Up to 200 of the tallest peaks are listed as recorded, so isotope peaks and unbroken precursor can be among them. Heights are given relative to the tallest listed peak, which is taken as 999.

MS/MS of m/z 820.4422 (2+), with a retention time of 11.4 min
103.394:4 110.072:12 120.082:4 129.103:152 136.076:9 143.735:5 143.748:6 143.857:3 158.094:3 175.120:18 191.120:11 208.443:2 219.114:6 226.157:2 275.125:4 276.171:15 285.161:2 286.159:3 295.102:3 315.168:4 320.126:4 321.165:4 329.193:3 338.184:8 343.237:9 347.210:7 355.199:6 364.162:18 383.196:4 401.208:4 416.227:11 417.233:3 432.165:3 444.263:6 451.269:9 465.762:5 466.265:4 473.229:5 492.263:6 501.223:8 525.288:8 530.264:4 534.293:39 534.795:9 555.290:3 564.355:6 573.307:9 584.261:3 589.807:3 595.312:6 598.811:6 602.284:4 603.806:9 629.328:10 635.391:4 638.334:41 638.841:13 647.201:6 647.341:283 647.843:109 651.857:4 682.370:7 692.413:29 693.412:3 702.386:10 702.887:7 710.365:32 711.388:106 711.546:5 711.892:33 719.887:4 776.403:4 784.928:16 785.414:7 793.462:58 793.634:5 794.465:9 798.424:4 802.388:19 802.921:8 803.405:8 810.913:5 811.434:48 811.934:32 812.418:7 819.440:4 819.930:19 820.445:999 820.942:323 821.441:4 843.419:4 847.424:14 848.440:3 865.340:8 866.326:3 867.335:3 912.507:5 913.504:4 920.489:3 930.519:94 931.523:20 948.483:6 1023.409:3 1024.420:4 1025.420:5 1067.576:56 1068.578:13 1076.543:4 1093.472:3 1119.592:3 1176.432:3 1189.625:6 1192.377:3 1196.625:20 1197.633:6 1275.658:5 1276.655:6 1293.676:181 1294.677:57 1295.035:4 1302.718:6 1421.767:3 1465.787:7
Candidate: AFKPEHHTGAIIYR
Certainty: confident, 99%
Modifications: none; Elemental formula: C76H114N22O19; Monoisotopic mass: 1638.8631 Da; Matched intensity: 88%; Bond coverage: 13 of 13; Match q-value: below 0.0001; Measured neutral mass: 1638.870 Da; Residues whose order the peaks leave open: none
Fragment matches: 175.120 y1; 338.184 y2; 451.269 y3; 564.355 y4; 635.391 y5; 692.413 y6; 793.462 y7; 930.519 y8; 465.762 y8^2; 1067.576 y9; 534.293 y9^2; 1196.625 y10; 598.811 y10^2; 1293.676 y11; 647.341 y11^2; 1421.767 y12; 711.388 y12^2; 784.928 y13^2; 219.114 b2; 347.210 b3; 444.263 b4; 573.307 b5; 710.365 b6; 847.424 b7; 948.483 b8; 1076.543 b10; 1189.625 b11; 595.312 b11^2; 1302.718 b12; 651.857 b12^2; 158.094 y1-NH3; 912.507 y8-H2O; 525.288 y9-H2O^2; 589.807 y10-H2O^2; 1275.658 y11-H2O; 1276.655 y11-NH3; 638.334 y11-H2O^2; 702.386 y12-H2O^2; 776.403 y13-NH3^2; 555.290 b5-H2O; 530.264 b10-NH3^2; 191.120 a2; 682.370 a6; 811.434 prec-H2O^2; 820.445 prec^2; 226.157 internal KP; 275.125 internal HH; 276.171 internal FK; 355.199 internal KPE; 364.162 internal PEH; 492.263 internal KPEH; 501.223 internal PEHH; 110.072 imm(H); 120.082 imm(F); 136.076 imm(Y); 466.265 y8^2 13C; 534.795 y9^2 13C; 638.841 y11-H2O^2 13C; 647.843 y11^2 13C; 693.412 y6 13C; 702.887 y12-H2O^2 13C; 711.892 y12^2 13C; 794.465 y7 13C; 811.934 prec-H2O^2 13C; 820.942 prec^2 13C; 821.441 prec^2 13C2; 913.504 y8-H2O 13C; 931.523 y8 13C; 1068.578 y9 13C; 1197.633 y10 13C; 1294.677 y11 13C

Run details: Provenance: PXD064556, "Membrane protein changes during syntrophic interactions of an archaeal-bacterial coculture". The study covers Nitratidesulfovibrio vulgaris str. Hildenborough and Methanococcus maripaludis S2. Conditions of this sample: material: whole cells; medium: CCMA medium, anaerobic, 37 °C; time: stationary phase. The enzyme used for digestion was trypsin. The measurements used Orbitrap Exploris 480 as the mass spectrometer and HCD for fragmentation.